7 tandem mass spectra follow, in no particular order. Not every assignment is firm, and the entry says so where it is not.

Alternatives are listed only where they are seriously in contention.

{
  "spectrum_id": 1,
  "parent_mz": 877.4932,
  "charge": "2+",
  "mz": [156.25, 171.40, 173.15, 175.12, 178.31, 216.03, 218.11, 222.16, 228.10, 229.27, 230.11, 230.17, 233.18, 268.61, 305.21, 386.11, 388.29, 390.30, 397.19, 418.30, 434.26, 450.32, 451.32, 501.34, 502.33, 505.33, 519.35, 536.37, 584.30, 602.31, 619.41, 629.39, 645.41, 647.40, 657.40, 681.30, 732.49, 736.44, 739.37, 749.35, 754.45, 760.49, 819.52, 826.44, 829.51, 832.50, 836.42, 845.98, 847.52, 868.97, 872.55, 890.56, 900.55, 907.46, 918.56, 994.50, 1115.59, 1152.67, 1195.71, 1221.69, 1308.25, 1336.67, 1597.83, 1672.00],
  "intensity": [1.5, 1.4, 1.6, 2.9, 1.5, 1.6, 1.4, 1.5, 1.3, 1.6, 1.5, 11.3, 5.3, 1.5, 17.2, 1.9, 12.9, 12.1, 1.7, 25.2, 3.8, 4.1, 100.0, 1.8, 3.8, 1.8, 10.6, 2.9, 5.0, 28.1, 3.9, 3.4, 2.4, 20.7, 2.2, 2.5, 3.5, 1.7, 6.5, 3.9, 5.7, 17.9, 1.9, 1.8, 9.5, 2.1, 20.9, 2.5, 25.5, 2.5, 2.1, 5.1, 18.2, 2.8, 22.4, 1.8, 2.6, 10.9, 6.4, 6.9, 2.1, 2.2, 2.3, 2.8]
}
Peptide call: [+304.2071]-ITQLSAPHC[+47.9847]K[+304.2071], low
What each peak is: 451.32 y_1; 602.31 y_2; 847.52 b_5; 418.30 b_1; 918.56 b_6; 836.42 y_4; 647.40 b_3; 900.55 b_6-H2O; 760.49 b_4; 305.21 whole tag; 390.30 a_1; 1152.67 b_8; 519.35 b_2; 829.51 b_5-H2O; 739.37 y_3; 890.56 a_6; 584.30 y_2-H2O; 619.41 a_3; 732.49 a_4; 629.39 b_3-H2O; 907.46 y_5; 868.97 parent-NH3++; 1336.67 y_9; 819.52 a_5; 386.11 PHC[+47.9847] internal; 994.50 y_6; 501.34 b_2-H2O; 230.11 TQ internal

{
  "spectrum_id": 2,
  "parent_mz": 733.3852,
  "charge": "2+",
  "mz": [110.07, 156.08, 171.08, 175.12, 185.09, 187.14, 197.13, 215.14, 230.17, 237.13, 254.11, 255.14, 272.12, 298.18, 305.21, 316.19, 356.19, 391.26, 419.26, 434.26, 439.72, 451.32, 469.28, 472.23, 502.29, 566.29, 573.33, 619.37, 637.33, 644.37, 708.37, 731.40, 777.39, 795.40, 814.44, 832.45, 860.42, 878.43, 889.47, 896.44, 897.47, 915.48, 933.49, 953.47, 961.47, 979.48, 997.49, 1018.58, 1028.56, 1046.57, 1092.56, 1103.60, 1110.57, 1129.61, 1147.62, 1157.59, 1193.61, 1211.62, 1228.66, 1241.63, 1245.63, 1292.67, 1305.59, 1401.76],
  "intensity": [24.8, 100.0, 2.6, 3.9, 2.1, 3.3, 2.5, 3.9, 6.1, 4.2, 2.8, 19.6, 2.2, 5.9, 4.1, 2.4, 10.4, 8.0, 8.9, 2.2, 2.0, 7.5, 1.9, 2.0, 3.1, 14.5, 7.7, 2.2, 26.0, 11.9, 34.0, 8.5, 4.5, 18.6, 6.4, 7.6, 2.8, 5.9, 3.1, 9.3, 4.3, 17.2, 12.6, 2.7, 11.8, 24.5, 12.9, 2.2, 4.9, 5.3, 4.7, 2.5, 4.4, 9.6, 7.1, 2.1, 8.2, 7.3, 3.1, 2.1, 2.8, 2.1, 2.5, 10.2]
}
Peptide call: (+304.21)-NM(+15.99)AASTTITVH, very high
Theoretical neutral mass: 1464.7567 Da
Protein's organism: Mus musculus
What each peak is: 156.08 y_1; 708.37 b_4; 637.33 b_3; 110.07 Imm-H; 979.48 b_7-H2O; 255.14 y_2; 795.40 b_5; 566.29 b_2; 997.49 b_7; 933.49 b_7-CH4SO; 644.37 b_4-CH4SO; 356.19 y_3; 896.44 b_6; 419.26 b_1; 731.40 b_5-CH4SO; 1193.61 b_9-H2O; 391.26 a_1; 573.33 b_3-CH4SO; 832.45 b_6-CH4SO; 1211.62 b_9; 1147.62 b_9-CH4SO; 878.43 b_6-H2O; 298.18 TTI-H2O internal; 1046.57 b_8-CH4SO; 1092.56 b_8-H2O; 777.39 b_5-H2O; 1110.57 b_8; 237.13 y_2-H2O; 305.21 whole tag; 215.14 TI internal; 187.14 TI-CO internal; 502.29 b_2-CH4SO; 197.13 TI-H2O internal; 316.19 TTI internal; 1292.67 b_10-H2O; 469.28 y_4

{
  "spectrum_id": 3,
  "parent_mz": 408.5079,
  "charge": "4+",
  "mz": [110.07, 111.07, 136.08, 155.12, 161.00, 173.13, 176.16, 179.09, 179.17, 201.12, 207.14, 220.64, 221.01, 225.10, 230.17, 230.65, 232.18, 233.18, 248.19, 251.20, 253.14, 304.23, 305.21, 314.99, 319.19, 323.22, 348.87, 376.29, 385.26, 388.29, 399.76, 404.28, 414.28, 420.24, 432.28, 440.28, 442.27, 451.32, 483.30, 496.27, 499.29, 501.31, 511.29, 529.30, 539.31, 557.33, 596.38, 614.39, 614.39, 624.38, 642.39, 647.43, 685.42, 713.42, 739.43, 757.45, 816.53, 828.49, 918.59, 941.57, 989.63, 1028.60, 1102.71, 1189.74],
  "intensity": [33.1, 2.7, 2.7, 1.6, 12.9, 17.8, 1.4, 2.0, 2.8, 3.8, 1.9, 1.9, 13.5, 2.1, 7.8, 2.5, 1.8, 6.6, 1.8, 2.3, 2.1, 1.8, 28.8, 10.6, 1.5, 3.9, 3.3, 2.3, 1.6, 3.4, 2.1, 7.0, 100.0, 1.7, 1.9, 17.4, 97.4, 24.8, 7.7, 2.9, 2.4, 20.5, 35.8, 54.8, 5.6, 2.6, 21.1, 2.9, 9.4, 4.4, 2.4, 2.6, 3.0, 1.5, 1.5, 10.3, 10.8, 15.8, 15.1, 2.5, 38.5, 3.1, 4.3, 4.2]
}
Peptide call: (+304.21)-HSIAGIIK(+304.21)SP, very low
What each peak is: 414.28 a_1; 442.27 b_1; 529.30 b_2; 989.63 y_7; 511.29 b_2-H2O; 110.07 Imm-H; 305.21 whole tag; 501.31 a_2; 173.13 SI-CO internal; 918.59 y_6; 614.39 a_3; 624.38 b_3-H2O; 1102.71 y_8; 1189.74 y_9; 201.12 SI internal; 642.39 b_3; 713.42 b_4

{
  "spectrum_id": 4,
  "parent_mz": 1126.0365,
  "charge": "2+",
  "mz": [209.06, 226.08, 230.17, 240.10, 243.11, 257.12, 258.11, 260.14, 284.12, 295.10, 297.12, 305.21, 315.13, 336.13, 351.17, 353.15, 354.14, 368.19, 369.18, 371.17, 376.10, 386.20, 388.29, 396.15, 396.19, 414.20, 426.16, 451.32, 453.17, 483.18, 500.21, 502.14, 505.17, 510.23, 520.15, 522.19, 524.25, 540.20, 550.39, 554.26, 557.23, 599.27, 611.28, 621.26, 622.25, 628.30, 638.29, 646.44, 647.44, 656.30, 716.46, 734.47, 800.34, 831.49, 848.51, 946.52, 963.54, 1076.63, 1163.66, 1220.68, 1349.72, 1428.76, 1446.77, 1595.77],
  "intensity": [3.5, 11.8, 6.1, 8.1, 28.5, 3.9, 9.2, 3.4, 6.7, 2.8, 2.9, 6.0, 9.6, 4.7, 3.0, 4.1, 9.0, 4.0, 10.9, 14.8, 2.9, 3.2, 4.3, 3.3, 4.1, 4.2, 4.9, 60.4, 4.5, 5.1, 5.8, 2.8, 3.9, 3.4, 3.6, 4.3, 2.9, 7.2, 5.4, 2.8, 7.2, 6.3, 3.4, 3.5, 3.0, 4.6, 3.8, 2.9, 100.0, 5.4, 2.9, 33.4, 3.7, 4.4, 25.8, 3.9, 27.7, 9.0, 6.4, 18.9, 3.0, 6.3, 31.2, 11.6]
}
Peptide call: NQQEGVC[+45.9877]PEGSIDNSPVK[+304.2071], high
Protein's organism: Mus musculus
What each peak is: 647.44 y_3; 451.32 y_1; 734.47 y_4; 1446.77 y_11; 243.11 b_2; 963.54 y_6; 848.51 y_5; 1220.68 y_9; 371.17 b_3; 226.08 b_2-NH3; 1595.77 y_12; 315.13 QEG internal; 258.11 QE internal; 354.14 b_3-NH3; 1076.63 y_7; 240.10 QE-H2O internal; 540.20 b_5-NH3; 557.23 b_5; 284.12 PEG internal; 1163.66 y_8; 1428.76 y_11-H2O; 599.27 PEGSID internal; 305.21 whole tag; 500.21 b_4; 550.39 y_2; 656.30 b_6; 483.18 b_4-NH3; 628.30 a_6; 831.49 y_5-NH3; 414.20 QEGV internal; 946.52 y_6-NH3; 257.12 QQ internal; 638.29 b_6-H2O; 1349.72 y_10; 716.46 y_4-H2O; 376.10 C[+45.9877]PE internal; 297.12 QEG-H2O internal

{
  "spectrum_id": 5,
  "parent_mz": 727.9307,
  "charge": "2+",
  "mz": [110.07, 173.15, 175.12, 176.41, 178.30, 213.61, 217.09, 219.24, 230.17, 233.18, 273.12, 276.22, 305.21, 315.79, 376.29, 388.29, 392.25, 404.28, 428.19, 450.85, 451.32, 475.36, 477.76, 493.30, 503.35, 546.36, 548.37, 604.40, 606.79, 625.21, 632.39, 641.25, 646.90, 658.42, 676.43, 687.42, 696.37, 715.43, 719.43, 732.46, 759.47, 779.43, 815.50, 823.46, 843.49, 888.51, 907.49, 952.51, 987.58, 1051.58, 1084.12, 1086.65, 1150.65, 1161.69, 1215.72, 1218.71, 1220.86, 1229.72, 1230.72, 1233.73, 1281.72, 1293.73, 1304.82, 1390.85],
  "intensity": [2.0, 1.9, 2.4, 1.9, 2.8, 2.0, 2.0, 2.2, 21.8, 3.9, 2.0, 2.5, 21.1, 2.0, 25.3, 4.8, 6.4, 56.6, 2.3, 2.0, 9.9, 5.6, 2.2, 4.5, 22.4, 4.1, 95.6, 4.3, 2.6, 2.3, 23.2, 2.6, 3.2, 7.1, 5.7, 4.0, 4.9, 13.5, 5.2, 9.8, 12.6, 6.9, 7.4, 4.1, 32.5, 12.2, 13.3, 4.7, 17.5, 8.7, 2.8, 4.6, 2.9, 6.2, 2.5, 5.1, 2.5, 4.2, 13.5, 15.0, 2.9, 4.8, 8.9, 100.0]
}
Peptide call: (+304.21)-VVEM(+15.99)QPK(+304.21), very high
Theoretical neutral mass: 1453.8460 Da
Protein's organism: Mus musculus
What each peak is: 548.37 y_2; 404.28 b_1; 843.49 b_5-CH4SO; 376.29 a_1; 632.39 b_3; 503.35 b_2; 305.21 whole tag; 987.58 y_6-CH4SO; 715.43 b_4-CH4SO; 907.49 b_5; 759.47 y_4-CH4SO; 888.51 y_5-CH4SO; 451.32 y_1; 1051.58 y_6; 658.42 y_3-H2O; 779.43 b_4; 676.43 y_3; 475.36 a_2; 952.51 y_5; 604.40 a_3; 823.46 y_4

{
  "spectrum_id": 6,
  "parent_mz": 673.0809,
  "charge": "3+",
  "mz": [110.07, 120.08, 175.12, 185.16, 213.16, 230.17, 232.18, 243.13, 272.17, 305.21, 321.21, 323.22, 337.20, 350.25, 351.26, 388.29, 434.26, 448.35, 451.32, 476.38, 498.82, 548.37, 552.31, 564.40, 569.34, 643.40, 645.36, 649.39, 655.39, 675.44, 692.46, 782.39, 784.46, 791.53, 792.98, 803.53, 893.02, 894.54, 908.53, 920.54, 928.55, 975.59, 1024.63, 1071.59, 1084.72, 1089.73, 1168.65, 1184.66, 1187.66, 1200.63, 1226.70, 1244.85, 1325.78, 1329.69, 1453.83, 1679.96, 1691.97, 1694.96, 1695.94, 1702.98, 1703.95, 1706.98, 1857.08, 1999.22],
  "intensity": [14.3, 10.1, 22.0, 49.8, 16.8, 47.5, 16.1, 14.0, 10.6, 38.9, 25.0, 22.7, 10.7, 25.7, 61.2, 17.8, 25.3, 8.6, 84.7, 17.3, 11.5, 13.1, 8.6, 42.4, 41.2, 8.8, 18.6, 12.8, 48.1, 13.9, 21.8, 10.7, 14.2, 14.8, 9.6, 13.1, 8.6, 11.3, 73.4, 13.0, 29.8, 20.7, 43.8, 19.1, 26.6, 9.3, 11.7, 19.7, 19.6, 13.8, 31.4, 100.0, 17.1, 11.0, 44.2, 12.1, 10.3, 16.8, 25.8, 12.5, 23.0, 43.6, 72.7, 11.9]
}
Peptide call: (+304.21)-EK(+304.21)GTW(+15.99)VQLK(+304.21), high
Theoretical neutral mass: 2016.2189 Da
Protein's organism: Mus musculus
What each peak is: 451.32 y_1; 1453.83 b_7; 1024.63 b_4; 564.40 y_2; 305.21 whole tag; 1226.70 b_5; 434.26 b_1; 692.46 y_3; 1325.78 b_6; 791.53 y_4; 675.44 y_3-NH3

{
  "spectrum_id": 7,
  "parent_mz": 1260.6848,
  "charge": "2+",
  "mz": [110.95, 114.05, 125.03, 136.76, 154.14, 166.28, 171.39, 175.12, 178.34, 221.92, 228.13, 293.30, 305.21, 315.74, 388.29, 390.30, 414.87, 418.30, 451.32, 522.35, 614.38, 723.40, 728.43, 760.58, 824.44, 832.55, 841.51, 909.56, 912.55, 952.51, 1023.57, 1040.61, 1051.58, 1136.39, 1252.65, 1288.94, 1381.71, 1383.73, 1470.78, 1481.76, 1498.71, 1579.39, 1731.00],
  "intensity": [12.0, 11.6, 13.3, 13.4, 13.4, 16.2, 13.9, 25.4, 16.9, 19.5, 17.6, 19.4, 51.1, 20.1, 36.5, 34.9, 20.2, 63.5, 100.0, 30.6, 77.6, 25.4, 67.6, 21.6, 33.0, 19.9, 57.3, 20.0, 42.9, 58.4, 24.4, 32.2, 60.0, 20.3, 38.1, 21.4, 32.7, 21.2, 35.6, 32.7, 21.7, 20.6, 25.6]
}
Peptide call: (+304.21)-LSW(+31.99)TQVSNEVQALNYK(+304.21), high
Theoretical neutral mass: 2519.3517 Da
Protein's organism: Mus musculus
What each peak is: 451.32 y_1; 614.38 y_2; 728.43 y_3; 418.30 b_1; 1051.58 b_6; 952.51 b_5; 841.51 y_4; 305.21 whole tag; 912.55 y_5; 1252.65 b_8; 390.30 a_1; 824.44 b_4; 1381.71 b_9; 1040.61 y_6; 723.40 b_3; 1023.57 y_6-NH3; 228.13 QV internal

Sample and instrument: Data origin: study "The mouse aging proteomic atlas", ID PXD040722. Source organism: Mus musculus. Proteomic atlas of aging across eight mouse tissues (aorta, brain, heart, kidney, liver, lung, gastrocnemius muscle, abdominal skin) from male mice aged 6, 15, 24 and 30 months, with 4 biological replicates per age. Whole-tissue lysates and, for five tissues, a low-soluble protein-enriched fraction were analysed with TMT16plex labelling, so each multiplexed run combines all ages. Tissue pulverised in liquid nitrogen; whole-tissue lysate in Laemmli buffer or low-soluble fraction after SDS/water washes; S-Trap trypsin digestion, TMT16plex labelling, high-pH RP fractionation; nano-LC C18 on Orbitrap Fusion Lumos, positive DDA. The sample was digested using trypsin. Measured on Orbitrap Fusion Lumos.